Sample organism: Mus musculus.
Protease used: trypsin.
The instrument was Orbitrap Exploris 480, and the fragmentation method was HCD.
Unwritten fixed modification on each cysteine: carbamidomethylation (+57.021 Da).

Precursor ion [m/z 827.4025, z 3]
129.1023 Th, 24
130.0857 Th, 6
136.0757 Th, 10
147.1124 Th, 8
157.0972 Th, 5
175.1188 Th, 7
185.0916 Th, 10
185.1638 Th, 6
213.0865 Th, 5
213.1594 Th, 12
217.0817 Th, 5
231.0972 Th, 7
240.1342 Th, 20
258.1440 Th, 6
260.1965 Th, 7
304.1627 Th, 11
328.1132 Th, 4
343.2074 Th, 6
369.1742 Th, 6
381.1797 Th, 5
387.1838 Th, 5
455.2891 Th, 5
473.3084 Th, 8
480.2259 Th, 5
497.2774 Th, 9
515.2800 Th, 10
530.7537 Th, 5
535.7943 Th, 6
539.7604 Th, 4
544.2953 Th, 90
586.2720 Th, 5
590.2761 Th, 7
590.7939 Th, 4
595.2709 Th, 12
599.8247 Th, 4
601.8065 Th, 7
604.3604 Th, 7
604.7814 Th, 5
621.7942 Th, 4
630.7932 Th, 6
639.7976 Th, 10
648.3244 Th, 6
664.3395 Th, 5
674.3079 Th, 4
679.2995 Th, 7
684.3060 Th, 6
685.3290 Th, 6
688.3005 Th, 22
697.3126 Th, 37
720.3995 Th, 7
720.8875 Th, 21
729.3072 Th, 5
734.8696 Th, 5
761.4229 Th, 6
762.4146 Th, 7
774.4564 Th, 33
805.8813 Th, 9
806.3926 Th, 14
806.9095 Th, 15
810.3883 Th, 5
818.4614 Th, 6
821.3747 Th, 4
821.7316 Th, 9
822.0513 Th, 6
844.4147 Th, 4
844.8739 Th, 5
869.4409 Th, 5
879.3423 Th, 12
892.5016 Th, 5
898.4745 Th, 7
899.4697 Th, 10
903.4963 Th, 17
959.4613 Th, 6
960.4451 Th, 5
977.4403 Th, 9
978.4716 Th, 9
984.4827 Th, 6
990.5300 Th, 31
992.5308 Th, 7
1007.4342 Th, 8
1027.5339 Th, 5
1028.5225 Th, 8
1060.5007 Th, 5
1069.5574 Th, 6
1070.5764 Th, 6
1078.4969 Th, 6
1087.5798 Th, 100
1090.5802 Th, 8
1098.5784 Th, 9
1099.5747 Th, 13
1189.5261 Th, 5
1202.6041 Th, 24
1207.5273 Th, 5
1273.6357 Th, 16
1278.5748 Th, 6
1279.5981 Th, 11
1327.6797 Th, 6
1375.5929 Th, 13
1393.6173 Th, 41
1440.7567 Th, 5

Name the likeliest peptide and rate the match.
EKEKPSYDTEADPSEGLMNVLK (high, 99%)

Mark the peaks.
y_1-18 = 129.1023, y_1-17 = 130.0857, immonium Y = 136.0757, y_1 = 147.1124, b_3-18^2+ = 185.0916, internal VL-28 = 185.1638, internal DP = 213.0865, internal VL = 213.1594, internal DT = 217.0817, internal TE = 231.0972, b_2-18 = 240.1342, b_2 = 258.1440, y_2 = 260.1965, b_3-18 = 369.1742, b_3 = 387.1838, y_4 = 473.3084, b_8-18^2+ = 480.2259, b_4-18 = 497.2774, b_4 = 515.2800, b_9-18^2+ = 530.7537, b_9^2+ = 539.7604, y_10^2+ = 544.2953, b_10-18^2+ = 595.2709, y_11^2+ = 601.8065, y_5 = 604.3604, b_11-18^2+ = 630.7932, b_11^2+ = 639.7976, b_12-18^2+ = 688.3005, b_12^2+ = 697.3126, y_7 = 774.4564, parent-17^3+ = 821.7316, b_7-18 = 844.4147, b_15-18^2+ = 844.8739, y_8 = 903.4963, b_8-18 = 959.4613, b_8-17 = 960.4451, b_8 = 977.4403, y_9 = 990.5300, b_9-18 = 1060.5007, y_10-18 = 1069.5574, y_10-17 = 1070.5764, b_9 = 1078.4969, y_10 = 1087.5798, b_10-18 = 1189.5261, y_11 = 1202.6041, b_10 = 1207.5273, y_12 = 1273.6357, b_11 = 1278.5748, b_12-18 = 1375.5929, b_12 = 1393.6173

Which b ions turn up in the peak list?
b2, b3, b4, b8, b9, b10, b11 and b12.

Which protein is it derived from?
Calcyclin-binding protein (Cacybp, Q9CXW3), residues 176 to 197.

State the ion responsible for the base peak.
The annotation at m/z 1087.5798 is y_10, which stands for the last 10 residues (PSEGLMNVLK), charge 1+.